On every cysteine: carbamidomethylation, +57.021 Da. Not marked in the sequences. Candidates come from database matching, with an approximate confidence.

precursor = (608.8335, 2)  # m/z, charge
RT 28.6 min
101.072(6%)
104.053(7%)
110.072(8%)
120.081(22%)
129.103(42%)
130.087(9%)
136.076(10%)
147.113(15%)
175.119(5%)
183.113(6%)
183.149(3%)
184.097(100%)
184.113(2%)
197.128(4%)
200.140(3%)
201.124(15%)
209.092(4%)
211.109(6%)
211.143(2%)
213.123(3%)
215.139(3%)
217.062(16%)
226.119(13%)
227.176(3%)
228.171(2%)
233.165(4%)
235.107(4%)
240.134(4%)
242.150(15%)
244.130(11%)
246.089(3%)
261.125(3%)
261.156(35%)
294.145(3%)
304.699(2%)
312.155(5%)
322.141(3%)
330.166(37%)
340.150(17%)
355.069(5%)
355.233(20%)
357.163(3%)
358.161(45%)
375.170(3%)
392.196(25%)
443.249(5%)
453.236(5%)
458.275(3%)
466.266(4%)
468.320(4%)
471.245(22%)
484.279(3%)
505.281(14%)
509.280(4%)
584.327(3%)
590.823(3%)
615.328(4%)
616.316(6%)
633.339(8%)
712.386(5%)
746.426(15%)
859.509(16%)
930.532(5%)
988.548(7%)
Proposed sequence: K[Succinyl]EILQIMNK [near certain]
Molecular formula: C53H93N13O17S
Share of listed intensity explained: 61%
Protein match: Polyribonucleotide nucleotidyltransferase 1, mitochondrial (Pnpt1, Q8K1R3)
Position in protein: 583-591
Protein's organism: Mus musculus
Marked peaks: 147.11 (y1); 261.16 (y2); 392.20 (y3); 505.28 (y4); 633.34 (y5); 746.43 (y6); 859.51 (y7); 988.55 (y8); 358.16 (b2); 471.25 (b3); 584.33 (b4); 712.39 (b5); 129.10 (y1-H2O); 130.09 (y1-NH3); 244.13 (y2-NH3); 375.17 (y3-NH3); 616.32 (y5-NH3); 340.15 (b2-H2O); 453.24 (b3-H2O); 201.12 (a1); 330.17 (a2); 443.25 (a3); 227.18 (int. IL); 242.15 (int. LQ); 246.09 (int. MN); 355.23 (int. ILQ); 468.32 (int. ILQI); 484.28 (int. EILQ); 101.07 (immonium Q); 104.05 (immonium M)

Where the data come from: Species of origin: Mus musculus. The study asks how lysine succinylation of brain proteins changes after intracerebral hemorrhage in mice. Hemorrhage was induced by collagenase injection into the left striatum, with saline-injected sham controls. Brain tissue was taken 3 days later for label-free quantitative succinylproteomics, with three biological replicates per group. Sample conditions: strain: C57BL/6; material: brain tissue; treatment: sham (saline injection); time: 3 days after surgery; extract: succinyllysine-enriched peptides. Enzyme: trypsin. Instrument = Q Exactive HF; fragmentation = HCD.